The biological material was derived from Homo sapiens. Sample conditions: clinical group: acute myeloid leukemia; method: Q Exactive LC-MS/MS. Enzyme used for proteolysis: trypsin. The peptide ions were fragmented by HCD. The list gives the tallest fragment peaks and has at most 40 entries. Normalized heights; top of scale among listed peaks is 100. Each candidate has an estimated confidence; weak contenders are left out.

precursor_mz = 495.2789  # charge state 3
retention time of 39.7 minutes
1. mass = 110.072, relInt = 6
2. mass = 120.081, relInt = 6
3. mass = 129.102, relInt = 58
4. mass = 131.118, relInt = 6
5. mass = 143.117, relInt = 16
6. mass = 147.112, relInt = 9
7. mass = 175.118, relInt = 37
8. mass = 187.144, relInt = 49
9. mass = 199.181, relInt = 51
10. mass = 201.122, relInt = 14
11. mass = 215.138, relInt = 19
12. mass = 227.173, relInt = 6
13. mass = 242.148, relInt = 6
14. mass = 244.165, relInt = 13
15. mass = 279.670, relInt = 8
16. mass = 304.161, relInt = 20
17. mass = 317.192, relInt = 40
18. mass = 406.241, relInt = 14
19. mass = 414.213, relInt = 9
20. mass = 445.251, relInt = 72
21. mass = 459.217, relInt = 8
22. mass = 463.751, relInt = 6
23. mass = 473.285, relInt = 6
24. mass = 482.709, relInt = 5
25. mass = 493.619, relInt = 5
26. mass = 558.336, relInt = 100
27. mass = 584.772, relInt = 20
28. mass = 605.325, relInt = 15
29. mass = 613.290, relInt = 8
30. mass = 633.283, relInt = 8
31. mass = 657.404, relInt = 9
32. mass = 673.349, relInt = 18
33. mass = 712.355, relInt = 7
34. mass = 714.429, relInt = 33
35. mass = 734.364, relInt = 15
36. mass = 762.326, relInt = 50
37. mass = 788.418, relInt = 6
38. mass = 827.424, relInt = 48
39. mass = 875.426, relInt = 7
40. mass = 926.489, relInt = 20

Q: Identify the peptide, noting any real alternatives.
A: TIKTNDPGVLQAAR
Reliability: 99%
Not ruled out: none found

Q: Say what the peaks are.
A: 175.118 y1; 187.144 a2; 215.138 b2; 242.148 internal LQ; 279.670 b5^2+; 317.192 y3; 406.241 y8^2+; 414.213 b8^2+; 445.251 y4; 459.217 internal KTND; 463.751 b9^2+; 558.336 y5; 657.404 y6; 673.349 b6; 714.429 y7; 827.424 b8; 926.489 b9

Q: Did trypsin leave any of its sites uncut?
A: The number of missed sites is 1: after K3.

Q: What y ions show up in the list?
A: y1, y3, y4, y5, y6, y7 and y8.

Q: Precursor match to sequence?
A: The calculated m/z comes out at 495.2791, for an error of -0.4 ppm.

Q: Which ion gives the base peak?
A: m/z 558.336: y5, the last 5 residues (LQAAR), charge 1+.